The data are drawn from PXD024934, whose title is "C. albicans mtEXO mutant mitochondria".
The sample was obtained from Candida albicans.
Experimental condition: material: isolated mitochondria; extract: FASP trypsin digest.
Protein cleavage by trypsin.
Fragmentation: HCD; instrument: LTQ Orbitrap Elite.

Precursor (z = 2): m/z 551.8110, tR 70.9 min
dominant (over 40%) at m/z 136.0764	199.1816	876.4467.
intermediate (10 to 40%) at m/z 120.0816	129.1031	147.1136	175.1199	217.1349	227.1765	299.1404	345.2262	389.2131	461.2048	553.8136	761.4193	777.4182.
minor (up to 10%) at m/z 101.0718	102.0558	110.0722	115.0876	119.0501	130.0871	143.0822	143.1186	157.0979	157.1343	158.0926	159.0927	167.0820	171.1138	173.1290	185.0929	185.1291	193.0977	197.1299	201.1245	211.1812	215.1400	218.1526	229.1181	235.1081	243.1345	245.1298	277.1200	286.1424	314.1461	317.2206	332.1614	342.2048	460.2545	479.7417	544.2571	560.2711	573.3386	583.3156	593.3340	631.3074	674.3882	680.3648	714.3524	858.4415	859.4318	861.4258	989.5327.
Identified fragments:
175.1199 y1 +R
345.2262 y3 +GI
460.2545 y4 +D
573.3386 y5 +I
674.3882 y6 +T
761.4193 y7 +S
876.4467 y8 +D
989.5327 y9 +I
227.1765 b2 +LI
342.2048 b3 +D
158.0926 y1-17
858.4415 y8-18
199.1816 a2
286.1424 internal-IDG
Rank 1: LIDSTIDGIR (high, 99%)
Mods: none
Chemical formula: C47H83N13O17
Calculated mass: 1101.6030 Da
Error: +4.0 ppm
Intensity explained: 31%
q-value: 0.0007
Taxon: Candida albicans
Neutral mass: 1101.607 Da
Termini: one end was not made by the enzyme